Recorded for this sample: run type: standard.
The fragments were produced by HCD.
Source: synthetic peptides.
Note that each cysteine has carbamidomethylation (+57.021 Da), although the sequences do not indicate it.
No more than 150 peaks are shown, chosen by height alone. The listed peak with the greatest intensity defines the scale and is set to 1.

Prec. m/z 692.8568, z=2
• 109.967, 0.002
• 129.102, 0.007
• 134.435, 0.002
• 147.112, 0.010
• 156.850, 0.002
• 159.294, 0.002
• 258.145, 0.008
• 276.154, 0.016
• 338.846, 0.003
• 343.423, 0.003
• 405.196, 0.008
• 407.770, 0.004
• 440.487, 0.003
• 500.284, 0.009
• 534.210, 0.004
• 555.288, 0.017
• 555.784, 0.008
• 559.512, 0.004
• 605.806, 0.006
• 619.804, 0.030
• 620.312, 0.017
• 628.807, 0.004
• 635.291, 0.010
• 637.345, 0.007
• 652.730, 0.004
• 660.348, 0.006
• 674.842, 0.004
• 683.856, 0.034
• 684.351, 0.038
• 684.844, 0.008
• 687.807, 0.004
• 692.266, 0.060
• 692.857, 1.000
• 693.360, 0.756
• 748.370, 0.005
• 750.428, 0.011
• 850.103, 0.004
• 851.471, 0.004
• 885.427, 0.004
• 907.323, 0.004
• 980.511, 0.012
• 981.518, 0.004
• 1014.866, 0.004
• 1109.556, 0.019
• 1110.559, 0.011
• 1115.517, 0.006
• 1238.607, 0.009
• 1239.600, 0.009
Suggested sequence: IRTEHLTEEEK [99%]
PTMs: none
Chemical formula: C58H97N17O22
Theoretical neutral mass: 1383.6994 Da
Stretches of unproven order: I1-R2, T3-E4
Ion assignments: y1-H2O (129.102); y1 (147.112); y2-H2O (258.145); y2 (276.154); y3 (405.196); b4 (500.284); b9^2 (555.288); b10^2 (619.804); y5 (635.291); b5 (637.345); precursor-H2O^2 (683.856); precursor-NH3^2 (684.351); precursor^2 (692.857); precursor^2 iso1 (693.360); y6 (748.370); b6 (750.428); b7 (851.471); y7 (885.427); b8 (980.511); b8 iso1 (981.518); b9 (1109.556); b9 iso1 (1110.559); y9 (1115.517); b10 (1238.607); b10 iso1 (1239.600)